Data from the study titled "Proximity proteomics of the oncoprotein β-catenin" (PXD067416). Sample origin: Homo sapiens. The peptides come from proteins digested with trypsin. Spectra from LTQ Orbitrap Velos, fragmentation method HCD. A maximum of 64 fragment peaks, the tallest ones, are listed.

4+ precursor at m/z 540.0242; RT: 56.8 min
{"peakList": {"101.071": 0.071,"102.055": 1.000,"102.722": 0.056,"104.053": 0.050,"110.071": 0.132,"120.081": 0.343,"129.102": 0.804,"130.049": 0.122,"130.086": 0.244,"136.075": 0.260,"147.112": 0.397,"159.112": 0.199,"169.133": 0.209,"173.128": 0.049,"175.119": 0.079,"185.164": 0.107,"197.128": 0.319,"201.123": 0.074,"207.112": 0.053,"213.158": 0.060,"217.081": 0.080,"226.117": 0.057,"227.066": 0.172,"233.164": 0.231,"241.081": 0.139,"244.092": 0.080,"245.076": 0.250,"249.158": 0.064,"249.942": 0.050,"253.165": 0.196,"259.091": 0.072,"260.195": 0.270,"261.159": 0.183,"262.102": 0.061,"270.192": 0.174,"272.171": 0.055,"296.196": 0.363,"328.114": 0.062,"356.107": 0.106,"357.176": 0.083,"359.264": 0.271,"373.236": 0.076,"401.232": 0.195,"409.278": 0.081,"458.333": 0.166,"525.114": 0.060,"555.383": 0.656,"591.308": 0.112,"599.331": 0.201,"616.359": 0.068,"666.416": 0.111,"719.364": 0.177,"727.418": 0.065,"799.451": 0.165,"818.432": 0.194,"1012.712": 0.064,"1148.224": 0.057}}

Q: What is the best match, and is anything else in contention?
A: IRMPTKEDEEEDEPVVIK [0.99]

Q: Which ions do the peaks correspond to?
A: 102.055 [imm. E], 104.053 [imm. M], 129.102 [y1-H2O], 130.086 [y1-NH3], 147.112 [y1], 253.165 [b2-NH3], 260.195 [y2], 270.192 [b2], 296.196 [internal PVV], 359.264 [y3], 373.236 [a3], 401.232 [b3], 409.278 [internal PVVI], 458.333 [y4], 555.383 [y5], 599.331 [b5], 666.416 [y6-H2O], 799.451 [y7]

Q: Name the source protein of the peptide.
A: Targeting protein for Xklp2 (TPX2, Q9ULW0), residues 495 to 512.